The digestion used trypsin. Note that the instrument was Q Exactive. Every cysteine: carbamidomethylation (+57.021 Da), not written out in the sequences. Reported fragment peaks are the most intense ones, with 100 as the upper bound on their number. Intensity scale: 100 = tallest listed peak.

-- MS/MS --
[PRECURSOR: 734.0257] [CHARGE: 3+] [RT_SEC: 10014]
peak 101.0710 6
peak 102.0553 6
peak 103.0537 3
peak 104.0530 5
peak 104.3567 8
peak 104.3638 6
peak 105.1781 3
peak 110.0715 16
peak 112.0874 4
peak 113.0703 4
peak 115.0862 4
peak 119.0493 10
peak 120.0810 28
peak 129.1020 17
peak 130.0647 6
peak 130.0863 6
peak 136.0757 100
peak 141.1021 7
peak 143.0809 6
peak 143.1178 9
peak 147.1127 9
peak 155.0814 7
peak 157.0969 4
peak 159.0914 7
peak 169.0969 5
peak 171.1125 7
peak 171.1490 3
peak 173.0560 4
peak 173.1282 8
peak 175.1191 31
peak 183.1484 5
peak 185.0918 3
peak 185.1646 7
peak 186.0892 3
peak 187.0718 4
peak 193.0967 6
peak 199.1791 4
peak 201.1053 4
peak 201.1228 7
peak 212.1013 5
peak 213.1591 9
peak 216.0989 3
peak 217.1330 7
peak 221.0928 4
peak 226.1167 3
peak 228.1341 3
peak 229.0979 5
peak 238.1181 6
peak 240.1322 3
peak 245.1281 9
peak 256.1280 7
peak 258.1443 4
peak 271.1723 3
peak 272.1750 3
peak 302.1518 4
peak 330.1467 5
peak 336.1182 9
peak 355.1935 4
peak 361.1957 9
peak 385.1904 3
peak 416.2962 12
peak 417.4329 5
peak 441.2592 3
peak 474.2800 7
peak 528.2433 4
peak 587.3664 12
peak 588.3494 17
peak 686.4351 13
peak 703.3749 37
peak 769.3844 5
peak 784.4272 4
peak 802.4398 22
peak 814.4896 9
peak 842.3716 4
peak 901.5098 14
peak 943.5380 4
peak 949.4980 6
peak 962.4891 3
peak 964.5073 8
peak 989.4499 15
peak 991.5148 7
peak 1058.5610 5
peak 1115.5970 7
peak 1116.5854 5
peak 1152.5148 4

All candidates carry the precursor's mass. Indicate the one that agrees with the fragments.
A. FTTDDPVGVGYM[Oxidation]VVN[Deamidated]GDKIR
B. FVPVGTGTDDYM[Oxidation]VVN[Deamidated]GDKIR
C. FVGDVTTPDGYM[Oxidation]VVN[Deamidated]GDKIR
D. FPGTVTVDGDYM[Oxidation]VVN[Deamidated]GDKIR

Answer: D
Tally of matched b and y ions: 8 for A, 8 for B, 8 for C and 10 for D.

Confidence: very high
Ions assigned: immonium M (104.0530); immonium R-NH3 (112.0874); immonium F (120.0810); immonium Y (136.0757); int. PG (155.0814); int. DG (173.0560); int. TV-CO (173.1282); y1 (175.1191); int. TV (201.1228); a2 (217.1330); int. PGT-H2O (238.1181); int. GTV-H2O (240.1322); b2 (245.1281); int. PGT (256.1280); int. GTV (258.1443); y2-NH3 (271.1723); b3 (302.1518); int. GDY (336.1182); b4-H2O (385.1904); y3 (416.2962); y5 (588.3494); y6 (703.3749); y7-H2O (784.4272); y7 (802.4398); y8 (901.5098); b10 (989.4499); b11 (1152.5148)